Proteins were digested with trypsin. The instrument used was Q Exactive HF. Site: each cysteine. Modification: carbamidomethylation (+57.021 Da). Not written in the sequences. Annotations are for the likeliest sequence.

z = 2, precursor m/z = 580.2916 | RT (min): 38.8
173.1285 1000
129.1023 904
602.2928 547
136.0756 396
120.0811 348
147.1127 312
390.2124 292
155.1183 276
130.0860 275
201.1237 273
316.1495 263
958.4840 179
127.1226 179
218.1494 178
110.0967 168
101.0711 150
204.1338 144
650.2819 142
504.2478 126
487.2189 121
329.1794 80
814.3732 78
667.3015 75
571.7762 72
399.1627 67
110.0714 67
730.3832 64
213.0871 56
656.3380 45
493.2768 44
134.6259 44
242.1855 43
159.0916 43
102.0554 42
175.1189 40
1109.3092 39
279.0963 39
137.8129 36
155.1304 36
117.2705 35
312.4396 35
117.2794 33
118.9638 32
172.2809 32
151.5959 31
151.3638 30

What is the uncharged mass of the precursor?
It is 1158.569 Da, since (m/z − 1.00728) × 2 gives that value.

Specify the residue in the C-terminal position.
Lysine (K)

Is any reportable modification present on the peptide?
Yes, the peptide bears an acetaldehyde adduct on the N-terminus.

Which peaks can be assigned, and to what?
147.11  y(1)
218.15  y(2)
493.28  y(4)
656.34  y(5)
155.12  b(1)
504.25  b(4)
667.30  b(5)
814.37  b(6)
129.10  y(1)-18
130.09  y(1)-17
201.12  y(2)-17
329.18  y(3)-17
487.22  b(4)-17
650.28  b(5)-17
127.12  a(1)
571.78  p-17^2
279.10  internal YD
101.07  immonium Q
120.08  immonium F
136.08  immonium Y

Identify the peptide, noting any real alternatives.
#1 (+26.02)-KAYDYFQAK (confidence 0.85)
#2 something unlisted (confidence 0.15)